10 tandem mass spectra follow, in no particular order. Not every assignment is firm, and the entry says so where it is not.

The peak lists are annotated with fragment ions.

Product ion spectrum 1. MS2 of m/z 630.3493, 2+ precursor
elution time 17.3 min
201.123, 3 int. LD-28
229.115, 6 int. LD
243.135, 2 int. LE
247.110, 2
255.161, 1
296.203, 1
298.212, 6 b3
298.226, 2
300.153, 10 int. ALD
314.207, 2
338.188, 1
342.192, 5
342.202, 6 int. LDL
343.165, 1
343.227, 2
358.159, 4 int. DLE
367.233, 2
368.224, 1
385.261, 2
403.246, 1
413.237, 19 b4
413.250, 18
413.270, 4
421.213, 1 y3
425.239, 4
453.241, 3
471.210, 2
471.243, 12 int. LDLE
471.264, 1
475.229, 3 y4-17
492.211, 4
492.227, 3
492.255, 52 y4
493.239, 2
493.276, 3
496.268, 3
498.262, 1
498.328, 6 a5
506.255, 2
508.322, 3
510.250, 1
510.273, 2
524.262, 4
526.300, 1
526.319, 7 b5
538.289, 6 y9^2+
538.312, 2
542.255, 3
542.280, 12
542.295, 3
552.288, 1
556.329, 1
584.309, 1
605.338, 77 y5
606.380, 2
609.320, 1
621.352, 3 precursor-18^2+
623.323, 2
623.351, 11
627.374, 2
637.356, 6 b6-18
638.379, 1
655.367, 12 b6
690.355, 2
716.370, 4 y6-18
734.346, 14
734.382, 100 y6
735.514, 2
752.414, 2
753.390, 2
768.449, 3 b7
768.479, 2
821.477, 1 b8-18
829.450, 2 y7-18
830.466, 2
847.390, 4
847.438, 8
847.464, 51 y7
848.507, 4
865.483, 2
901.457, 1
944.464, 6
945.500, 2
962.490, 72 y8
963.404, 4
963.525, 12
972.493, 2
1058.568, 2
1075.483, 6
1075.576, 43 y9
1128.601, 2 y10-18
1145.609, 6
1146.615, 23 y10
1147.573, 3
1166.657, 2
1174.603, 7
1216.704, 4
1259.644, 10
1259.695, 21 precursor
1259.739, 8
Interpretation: LALDLEIAT[Dehydrated]YR, 0.80; or LALDIEIAT[Dehydrated]YR, 0.10

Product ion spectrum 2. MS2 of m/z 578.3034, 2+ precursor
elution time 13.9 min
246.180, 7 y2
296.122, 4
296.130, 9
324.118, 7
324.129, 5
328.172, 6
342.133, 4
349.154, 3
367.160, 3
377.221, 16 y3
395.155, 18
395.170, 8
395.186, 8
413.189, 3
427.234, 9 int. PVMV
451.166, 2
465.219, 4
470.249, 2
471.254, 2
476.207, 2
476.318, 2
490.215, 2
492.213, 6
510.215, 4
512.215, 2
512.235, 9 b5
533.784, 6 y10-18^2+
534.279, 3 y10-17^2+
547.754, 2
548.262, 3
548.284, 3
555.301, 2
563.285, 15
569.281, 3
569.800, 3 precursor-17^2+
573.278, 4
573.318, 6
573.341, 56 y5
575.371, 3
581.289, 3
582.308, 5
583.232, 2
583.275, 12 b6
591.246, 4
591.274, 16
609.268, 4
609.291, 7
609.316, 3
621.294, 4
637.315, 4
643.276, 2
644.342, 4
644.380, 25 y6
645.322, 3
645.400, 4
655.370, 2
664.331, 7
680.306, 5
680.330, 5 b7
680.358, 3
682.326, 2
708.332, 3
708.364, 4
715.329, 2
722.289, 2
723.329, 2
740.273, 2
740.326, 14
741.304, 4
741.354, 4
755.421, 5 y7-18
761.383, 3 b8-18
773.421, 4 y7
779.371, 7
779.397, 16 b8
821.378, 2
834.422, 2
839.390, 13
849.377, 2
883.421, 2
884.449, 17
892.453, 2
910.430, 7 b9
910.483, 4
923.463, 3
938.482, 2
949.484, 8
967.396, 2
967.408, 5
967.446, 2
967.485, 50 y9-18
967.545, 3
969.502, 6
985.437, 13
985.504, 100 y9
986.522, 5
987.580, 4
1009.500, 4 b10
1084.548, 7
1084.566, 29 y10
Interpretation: AVET[Dehydrated]EAPVMVK, 0.55; or AVE[Dehydrated]TEAPVMVK, 0.35
Taxon: Oryza sativa

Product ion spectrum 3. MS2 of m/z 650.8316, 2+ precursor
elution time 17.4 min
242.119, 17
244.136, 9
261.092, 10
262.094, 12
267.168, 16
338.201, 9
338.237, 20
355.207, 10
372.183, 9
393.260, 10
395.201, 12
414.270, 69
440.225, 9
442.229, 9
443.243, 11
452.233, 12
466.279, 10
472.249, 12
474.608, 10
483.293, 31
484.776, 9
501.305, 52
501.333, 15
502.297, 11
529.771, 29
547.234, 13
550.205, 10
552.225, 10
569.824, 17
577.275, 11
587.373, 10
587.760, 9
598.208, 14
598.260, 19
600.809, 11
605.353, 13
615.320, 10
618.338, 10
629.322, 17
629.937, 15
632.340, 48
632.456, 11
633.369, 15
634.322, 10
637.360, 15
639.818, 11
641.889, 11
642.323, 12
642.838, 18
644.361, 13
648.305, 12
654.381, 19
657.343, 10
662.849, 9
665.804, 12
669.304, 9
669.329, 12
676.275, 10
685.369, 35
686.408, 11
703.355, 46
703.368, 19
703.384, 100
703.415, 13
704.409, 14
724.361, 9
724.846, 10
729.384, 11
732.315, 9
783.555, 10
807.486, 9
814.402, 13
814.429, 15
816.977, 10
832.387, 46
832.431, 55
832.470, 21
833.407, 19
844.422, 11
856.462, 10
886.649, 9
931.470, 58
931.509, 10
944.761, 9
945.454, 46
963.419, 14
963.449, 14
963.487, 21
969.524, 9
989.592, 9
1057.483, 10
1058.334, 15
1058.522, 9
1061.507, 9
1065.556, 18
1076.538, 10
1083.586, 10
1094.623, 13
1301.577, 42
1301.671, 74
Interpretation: unknown

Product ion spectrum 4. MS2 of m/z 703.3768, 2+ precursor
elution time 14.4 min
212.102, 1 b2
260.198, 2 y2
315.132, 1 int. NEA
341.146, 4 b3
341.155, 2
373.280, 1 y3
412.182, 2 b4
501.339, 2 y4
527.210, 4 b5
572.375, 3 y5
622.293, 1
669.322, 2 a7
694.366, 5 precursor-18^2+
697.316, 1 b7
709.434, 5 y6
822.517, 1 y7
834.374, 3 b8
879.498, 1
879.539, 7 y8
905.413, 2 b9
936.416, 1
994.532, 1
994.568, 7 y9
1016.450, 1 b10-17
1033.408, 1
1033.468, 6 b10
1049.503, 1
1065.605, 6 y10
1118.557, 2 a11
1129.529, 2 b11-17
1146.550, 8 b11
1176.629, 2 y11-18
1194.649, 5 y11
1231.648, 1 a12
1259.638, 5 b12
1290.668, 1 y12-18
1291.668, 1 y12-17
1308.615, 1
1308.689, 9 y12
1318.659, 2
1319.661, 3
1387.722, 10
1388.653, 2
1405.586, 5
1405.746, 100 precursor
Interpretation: PNEADGLHAQLLK, 0.99
Intensity explained: 87% | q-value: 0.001

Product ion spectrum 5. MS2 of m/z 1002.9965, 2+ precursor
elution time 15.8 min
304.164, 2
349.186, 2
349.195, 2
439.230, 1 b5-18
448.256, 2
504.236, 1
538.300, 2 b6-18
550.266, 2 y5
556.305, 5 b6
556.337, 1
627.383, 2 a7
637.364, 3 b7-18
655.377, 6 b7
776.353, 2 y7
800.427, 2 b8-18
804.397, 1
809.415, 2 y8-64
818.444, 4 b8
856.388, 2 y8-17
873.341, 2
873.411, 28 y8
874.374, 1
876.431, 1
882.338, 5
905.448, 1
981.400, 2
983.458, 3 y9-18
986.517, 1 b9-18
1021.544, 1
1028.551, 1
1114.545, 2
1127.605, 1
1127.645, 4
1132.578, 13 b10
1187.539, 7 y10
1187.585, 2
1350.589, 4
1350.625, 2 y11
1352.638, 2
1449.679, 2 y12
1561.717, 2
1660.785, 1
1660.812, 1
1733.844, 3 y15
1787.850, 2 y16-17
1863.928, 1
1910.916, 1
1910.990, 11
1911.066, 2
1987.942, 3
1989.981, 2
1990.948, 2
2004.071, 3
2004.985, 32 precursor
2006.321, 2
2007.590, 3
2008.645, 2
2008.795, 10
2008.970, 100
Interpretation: SLAQGVVYWQPPEAAM[Oxidation]NK, 0.90
Intensity explained: 40% | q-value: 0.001 | Taxon: Oryza sativa

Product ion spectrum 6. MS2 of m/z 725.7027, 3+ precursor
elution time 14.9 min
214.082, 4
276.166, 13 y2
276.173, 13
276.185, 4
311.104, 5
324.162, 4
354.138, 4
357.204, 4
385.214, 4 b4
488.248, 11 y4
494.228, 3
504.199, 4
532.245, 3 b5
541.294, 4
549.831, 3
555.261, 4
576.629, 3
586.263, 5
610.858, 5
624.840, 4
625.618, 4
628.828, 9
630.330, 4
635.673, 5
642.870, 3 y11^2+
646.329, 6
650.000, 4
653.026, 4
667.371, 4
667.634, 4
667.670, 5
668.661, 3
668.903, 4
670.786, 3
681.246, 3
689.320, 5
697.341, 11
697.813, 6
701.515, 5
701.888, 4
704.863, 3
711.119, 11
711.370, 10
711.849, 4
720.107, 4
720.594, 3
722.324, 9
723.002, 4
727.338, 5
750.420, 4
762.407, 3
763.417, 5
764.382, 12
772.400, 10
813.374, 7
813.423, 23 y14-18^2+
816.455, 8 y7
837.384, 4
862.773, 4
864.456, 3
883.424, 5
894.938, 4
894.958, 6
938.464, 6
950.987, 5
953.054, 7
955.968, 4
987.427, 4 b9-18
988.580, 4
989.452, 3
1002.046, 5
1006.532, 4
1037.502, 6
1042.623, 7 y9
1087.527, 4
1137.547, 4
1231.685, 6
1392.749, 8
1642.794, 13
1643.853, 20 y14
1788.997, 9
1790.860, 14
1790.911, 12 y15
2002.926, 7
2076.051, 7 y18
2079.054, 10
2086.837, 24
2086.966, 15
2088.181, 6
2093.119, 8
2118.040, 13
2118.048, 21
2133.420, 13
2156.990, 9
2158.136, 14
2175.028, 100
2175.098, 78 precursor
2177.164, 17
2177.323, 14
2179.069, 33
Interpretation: VGDIM[Oxidation]TEENQLITVKPDTR, 0.65

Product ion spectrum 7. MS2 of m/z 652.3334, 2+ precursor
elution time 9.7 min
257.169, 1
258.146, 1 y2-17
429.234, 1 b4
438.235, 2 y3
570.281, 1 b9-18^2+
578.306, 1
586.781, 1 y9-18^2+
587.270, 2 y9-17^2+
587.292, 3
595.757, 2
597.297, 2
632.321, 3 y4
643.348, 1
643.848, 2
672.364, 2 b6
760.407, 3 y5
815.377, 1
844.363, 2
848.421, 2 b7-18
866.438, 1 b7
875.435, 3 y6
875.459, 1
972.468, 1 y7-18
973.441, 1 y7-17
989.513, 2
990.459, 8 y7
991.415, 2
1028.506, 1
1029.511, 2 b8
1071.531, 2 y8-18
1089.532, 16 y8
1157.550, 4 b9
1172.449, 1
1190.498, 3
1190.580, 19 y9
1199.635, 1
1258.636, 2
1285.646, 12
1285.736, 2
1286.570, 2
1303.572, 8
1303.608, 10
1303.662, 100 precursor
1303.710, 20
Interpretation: ITVDDKH[Carbamidomethyl]YQK, 0.75

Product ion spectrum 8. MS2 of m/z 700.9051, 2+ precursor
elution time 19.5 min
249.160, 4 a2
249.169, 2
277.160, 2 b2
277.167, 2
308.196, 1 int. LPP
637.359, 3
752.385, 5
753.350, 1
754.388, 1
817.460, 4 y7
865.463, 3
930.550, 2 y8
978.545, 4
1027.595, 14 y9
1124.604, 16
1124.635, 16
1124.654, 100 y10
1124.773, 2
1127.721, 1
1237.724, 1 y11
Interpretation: YLPPLTVEDLLK, 0.90
Intensity explained: 70% | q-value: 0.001

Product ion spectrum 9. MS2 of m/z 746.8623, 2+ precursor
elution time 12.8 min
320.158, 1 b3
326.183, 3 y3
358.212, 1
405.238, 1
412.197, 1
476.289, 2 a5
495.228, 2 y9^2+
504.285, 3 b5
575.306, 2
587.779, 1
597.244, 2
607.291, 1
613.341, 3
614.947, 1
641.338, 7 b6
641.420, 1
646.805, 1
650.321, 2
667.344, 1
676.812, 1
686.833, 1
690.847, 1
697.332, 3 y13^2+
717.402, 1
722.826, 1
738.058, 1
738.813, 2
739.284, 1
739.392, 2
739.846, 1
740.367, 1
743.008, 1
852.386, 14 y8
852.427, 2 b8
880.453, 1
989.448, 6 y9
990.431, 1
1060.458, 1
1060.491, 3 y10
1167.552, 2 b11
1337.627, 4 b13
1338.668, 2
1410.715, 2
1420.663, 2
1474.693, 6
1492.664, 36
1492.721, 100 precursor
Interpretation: VGYIAHPNEADGLH, 0.99
Intensity explained: 64% | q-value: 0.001

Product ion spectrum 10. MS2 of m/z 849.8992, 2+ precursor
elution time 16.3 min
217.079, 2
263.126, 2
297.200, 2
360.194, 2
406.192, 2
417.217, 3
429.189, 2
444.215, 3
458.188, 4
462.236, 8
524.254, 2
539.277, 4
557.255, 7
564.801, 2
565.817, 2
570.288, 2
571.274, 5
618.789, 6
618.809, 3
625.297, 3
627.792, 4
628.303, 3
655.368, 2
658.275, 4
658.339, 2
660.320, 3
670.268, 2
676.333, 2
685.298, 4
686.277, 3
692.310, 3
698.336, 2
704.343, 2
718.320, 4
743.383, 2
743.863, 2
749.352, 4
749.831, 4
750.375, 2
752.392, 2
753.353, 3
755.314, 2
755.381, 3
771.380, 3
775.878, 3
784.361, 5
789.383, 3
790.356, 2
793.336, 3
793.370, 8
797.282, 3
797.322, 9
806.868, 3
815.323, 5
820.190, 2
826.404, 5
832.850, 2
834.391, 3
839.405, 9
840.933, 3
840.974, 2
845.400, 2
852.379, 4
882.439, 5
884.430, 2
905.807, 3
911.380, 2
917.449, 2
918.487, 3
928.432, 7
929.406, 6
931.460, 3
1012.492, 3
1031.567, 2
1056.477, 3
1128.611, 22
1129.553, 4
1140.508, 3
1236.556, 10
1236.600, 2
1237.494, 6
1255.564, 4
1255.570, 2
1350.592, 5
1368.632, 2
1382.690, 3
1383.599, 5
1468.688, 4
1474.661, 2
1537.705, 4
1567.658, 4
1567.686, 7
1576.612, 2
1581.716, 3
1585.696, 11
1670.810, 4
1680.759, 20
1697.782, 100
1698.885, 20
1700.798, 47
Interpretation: not identified

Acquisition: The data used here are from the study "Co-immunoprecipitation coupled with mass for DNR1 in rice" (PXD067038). organism=Oryza sativa. The study seeks protein interactors of DNR1, a rice factor regulating nitrogen use efficiency. DNR1-Flag was immunoprecipitated from transgenic rice lines and co-purified proteins were identified by mass spectrometry. The peptides come from proteins digested with trypsin. How were the spectra acquired? On autoflex, using CID.